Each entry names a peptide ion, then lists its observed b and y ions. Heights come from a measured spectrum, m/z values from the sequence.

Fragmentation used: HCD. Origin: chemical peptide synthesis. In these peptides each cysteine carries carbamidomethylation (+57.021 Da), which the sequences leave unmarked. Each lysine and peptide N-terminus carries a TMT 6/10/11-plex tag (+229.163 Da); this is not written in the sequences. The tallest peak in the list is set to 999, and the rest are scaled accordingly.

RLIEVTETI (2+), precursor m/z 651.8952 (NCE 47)
132.102 -- 250 = y1 / 233.150 -- 210 = y2 / 371.245 -- 999 = b4++ /
386.271 -- 230 = b1 / 420.779 -- 140 = b5++ / 471.303 -- 90 = b6++ /
499.355 -- 80 = b2 / 535.824 -- 60 = b7++ / 586.348 -- 20 = b8++ /
612.439 -- 90 = b3 / 741.482 -- 420 = b4 / 840.550 -- 70 = b5 /
941.598 -- 40 = b6 / 1070.641 -- 40 = b7

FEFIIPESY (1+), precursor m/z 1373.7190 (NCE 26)
377.239 -- 10 = b1 / 495.209 -- 30 = y4 / 506.281 -- 40 = b2 /
608.293 -- 10 = y5 / 653.350 -- 110 = b3 / 766.434 -- 430 = b4 /
879.518 -- 999 = b5 / 1105.613 -- 40 = b7 / 1192.645 -- 30 = b8

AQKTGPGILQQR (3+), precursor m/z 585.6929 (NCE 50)
175.119 -- 999 = y1 / 301.207 -- 679 = b1 / 303.178 -- 180 = y2 /
393.766 -- 130 = b3++ / 429.266 -- 450 = b2 / 431.236 -- 140 = y3 /
444.289 -- 210 = b4++ / 472.800 -- 839 = b5++ / 521.326 -- 160 = b6++ /
544.320 -- 200 = y4 / 549.837 -- 859 = b7++ / 606.379 -- 60 = b8++ /
657.404 -- 70 = y5 / 714.426 -- 150 = y6 / 786.524 -- 50 = b3 /
811.478 -- 200 = y7 / 868.500 -- 280 = y8 / 944.593 -- 130 = b5 /
969.548 -- 190 = y9

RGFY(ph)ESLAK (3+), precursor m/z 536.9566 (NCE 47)
193.639 -- 160 = b1++ / 222.150 -- 230 = b2++ / 295.684 -- 380 = b3++ /
376.276 -- 599 = y1 / 386.271 -- 140 = b1 / 417.199 -- 260 = b4++ /
443.293 -- 40 = b2 / 447.313 -- 999 = y2 / 481.720 -- 230 = b5++ /
525.236 -- 140 = b6++ / 560.397 -- 210 = y3 / 590.361 -- 70 = b3 /
647.429 -- 170 = y4 / 776.472 -- 50 = y5 / 833.391 -- 30 = b4 /
962.433 -- 40 = b5 / 1019.501 -- 20 = y6 / 1049.465 -- 20 = b6

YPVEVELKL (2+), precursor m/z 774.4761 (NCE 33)
366.247 -- 30 = y4++ / 393.234 -- 999 = b1 / 489.360 -- 120 = y2 /
490.286 -- 30 = b2 / 578.363 -- 70 = y8++ / 589.355 -- 50 = b3 /
602.444 -- 130 = y3 / 708.929 -- 210 = b8++ / 718.397 -- 150 = b4 /
731.486 -- 100 = y4 / 817.466 -- 50 = b5 / 830.555 -- 100 = y5 /
946.508 -- 60 = b6 / 959.597 -- 70 = y6 / 1058.666 -- 30 = y7 /
1059.592 -- 40 = b7 / 1155.719 -- 619 = y8

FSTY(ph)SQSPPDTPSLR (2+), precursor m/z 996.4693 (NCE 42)
175.119 -- 460 = y1 / 288.203 -- 70 = y2 / 375.235 -- 40 = y3 /
377.239 -- 430 = b1 / 464.271 -- 240 = b2 / 472.288 -- 360 = y4 /
565.318 -- 200 = b3 / 573.336 -- 999 = y5 / 688.362 -- 30 = y6 /
785.415 -- 60 = y7 / 808.348 -- 70 = b4 / 882.468 -- 220 = y8 /
895.380 -- 50 = b5 / 969.500 -- 80 = y9 / 1023.439 -- 80 = b6 /
1097.559 -- 20 = y10 / 1110.471 -- 30 = b7 / 1184.591 -- 40 = y11 /
1419.603 -- 10 = b10

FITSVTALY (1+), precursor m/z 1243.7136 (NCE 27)
377.239 -- 70 = b1 / 490.323 -- 160 = b2 / 591.370 -- 130 = b3 /
678.402 -- 210 = b4 / 777.471 -- 490 = b5 / 878.518 -- 450 = b6 /
949.556 -- 699 = b7 / 1062.640 -- 999 = b8

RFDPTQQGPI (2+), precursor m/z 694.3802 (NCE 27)
229.155 -- 368 = y2 / 286.176 -- 210 = y3 / 414.235 -- 105 = y4 /
487.766 -- 53 = b6++ / 551.796 -- 315 = b7++ / 580.307 -- 315 = b8++ /
628.833 -- 105 = b9++ / 648.367 -- 999 = b3 / 740.394 -- 526 = y7 /
974.526 -- 53 = b6 / 1102.584 -- 105 = b7 / 1159.606 -- 105 = b8

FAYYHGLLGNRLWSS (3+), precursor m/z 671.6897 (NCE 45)
106.050 -- 20 = y1 / 193.082 -- 20 = y2 / 377.239 -- 390 = b1 /
448.276 -- 979 = b2 / 456.234 -- 100 = b5++ / 484.745 -- 160 = b6++ /
541.287 -- 30 = b7++ / 611.339 -- 999 = b3 / 648.346 -- 20 = y5 /
774.402 -- 500 = b4 / 819.411 -- 80 = y7 / 932.495 -- 70 = y8 /
1045.579 -- 40 = y9 / 1102.600 -- 110 = y10 / 1239.659 -- 10 = y11

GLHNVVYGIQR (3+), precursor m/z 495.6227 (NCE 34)
175.119 -- 50 = y1 / 269.171 -- 310 = b3++ / 287.192 -- 20 = b1 /
303.178 -- 10 = y2 / 326.192 -- 999 = b4++ / 375.727 -- 270 = b5++ /
400.276 -- 160 = b2 / 416.262 -- 20 = y3 / 425.261 -- 30 = b6++ /
473.283 -- 140 = y4 / 537.335 -- 150 = b3 / 636.346 -- 360 = y5 /
651.378 -- 40 = b4 / 735.415 -- 240 = y6 / 834.483 -- 50 = y7 /
948.526 -- 20 = y8

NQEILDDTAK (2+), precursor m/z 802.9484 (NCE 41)
344.213 -- 549 = b1 / 376.276 -- 579 = y1 / 447.313 -- 190 = y2 /
472.272 -- 340 = b2 / 548.361 -- 370 = y3 / 601.314 -- 999 = b3 /
663.387 -- 250 = y4 / 714.398 -- 410 = b4 / 778.414 -- 120 = y5 /
827.482 -- 110 = b5 / 891.498 -- 220 = y6 / 942.509 -- 170 = b6 /
1057.536 -- 200 = b7